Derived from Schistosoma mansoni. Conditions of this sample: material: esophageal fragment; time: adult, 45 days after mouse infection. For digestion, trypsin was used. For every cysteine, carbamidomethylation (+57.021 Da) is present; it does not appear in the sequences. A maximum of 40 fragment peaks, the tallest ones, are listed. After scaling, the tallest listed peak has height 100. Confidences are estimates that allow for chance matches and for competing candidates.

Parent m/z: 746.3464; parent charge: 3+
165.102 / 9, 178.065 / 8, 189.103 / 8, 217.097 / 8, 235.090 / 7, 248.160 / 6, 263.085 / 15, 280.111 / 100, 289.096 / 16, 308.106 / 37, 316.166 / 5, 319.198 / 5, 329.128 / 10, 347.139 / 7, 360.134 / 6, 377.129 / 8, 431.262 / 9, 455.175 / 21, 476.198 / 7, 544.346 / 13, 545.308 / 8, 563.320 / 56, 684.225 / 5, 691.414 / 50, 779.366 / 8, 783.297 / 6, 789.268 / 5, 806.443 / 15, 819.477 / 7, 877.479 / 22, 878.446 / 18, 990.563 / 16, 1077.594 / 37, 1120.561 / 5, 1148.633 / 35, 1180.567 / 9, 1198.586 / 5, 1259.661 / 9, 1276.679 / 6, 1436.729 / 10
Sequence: CFFCSVCQASLADKPFATK
Probability correct: 0.99
Calculated mass: 2236.0115 Da
Precursor mass error: +2.6 ppm
Share of listed intensity explained: 76%
Backbone bonds with an ion: 12 of 18
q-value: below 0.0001
Protein match: Putative four and A half lim domains (A0A3Q0KNU4)
Protein positions: 73-91
Explained peaks:
| m/z | ion |
|---|---|
| 248.160 | y(2) |
| 280.111 | a(2) |
| 289.096 | internal CQ |
| 308.106 | b(2) |
| 316.166 | internal PFA |
| 319.198 | y(3) |
| 329.128 | internal CSV-H2O |
| 347.139 | internal CSV |
| 360.134 | internal CQA |
| 455.175 | b(3) |
| 545.308 | y(5)-H2O |
| 563.320 | y(5) |
| 684.225 | b(5)-H2O |
| 691.414 | y(6) |
| 783.297 | b(6)-H2O |
| 806.443 | y(7) |
| 877.479 | y(8) |
| 990.563 | y(9) |
| 1077.594 | y(10) |
| 1148.633 | y(11) |
| 1259.661 | y(12)-NH3 |
| 1436.729 | y(13) |